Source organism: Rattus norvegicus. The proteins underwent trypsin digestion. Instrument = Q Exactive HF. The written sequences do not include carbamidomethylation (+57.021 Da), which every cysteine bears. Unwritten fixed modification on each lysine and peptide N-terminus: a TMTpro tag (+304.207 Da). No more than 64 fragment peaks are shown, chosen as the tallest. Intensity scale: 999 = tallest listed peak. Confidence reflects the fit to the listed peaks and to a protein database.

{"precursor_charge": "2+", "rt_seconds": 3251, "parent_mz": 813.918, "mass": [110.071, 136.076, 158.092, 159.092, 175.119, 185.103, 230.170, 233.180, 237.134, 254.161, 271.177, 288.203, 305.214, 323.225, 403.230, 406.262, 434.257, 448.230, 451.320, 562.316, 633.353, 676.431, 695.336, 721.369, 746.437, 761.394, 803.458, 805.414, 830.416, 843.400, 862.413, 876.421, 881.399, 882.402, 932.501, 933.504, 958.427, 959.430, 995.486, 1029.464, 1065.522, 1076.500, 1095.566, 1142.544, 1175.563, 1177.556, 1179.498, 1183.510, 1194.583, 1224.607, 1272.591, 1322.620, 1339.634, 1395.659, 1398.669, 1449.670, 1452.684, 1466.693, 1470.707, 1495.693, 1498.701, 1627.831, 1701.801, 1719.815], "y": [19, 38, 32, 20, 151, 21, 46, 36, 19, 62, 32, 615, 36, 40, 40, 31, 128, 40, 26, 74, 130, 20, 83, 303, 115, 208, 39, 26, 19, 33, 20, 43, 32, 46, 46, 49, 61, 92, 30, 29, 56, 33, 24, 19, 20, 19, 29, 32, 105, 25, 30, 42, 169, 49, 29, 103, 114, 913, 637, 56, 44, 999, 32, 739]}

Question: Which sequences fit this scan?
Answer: EQAIGEYEDLR (99%)

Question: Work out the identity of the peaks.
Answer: 136.076 (immonium Y); 158.092 (y1-NH3); 175.119 (y1); 271.177 (y2-NH3); 288.203 (y2); 305.214 (tag ion); 403.230 (y3); 406.262 (a1); 434.257 (b1); 562.316 (b2); 633.353 (b3); 695.336 (y5); 746.437 (b4); 803.458 (b5); 881.399 (y7); 932.501 (b6); 933.504 (b6 M+1); 1065.522 (y9); 1095.566 (b7); 1175.563 (y10-H2O); 1224.607 (b8); 1339.634 (b9)

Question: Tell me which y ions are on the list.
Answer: y1, y2, y3, y5, y7 and y9.

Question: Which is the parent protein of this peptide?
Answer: Shootin-1 (Shtn1, A0MZ67), residues 18 to 28.